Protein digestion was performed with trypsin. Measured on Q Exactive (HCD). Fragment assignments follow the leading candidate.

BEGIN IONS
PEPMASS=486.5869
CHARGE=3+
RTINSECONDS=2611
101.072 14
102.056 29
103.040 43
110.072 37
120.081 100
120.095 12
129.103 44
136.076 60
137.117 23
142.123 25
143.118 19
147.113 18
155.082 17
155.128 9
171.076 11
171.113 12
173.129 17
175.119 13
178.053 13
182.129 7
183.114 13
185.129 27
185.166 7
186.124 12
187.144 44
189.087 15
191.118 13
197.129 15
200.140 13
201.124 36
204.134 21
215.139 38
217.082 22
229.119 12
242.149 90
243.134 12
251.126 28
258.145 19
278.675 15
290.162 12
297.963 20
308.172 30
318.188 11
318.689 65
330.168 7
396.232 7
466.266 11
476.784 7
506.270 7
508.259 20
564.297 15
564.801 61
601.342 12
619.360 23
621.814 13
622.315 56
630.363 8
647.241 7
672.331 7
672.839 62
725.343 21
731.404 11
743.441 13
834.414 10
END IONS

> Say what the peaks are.
185.13  y1
242.15  y2
318.69  y5++
508.26  y8++
564.80  y9++
622.32  y10++
672.84  y11++
215.14  b2
330.17  b3
197.13  b2-H2O
187.14  a2
136.08  Imm-Y

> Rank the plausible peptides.
ITDLYTDLR(+10.01)DGR(+10.01), 90%

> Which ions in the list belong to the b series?
b2 and b3.

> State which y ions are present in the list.
y1, y2, y5, y8, y9, y10 and y11.

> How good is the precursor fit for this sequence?
Since the calculated m/z is 486.5881, the error works out to -2.5 ppm.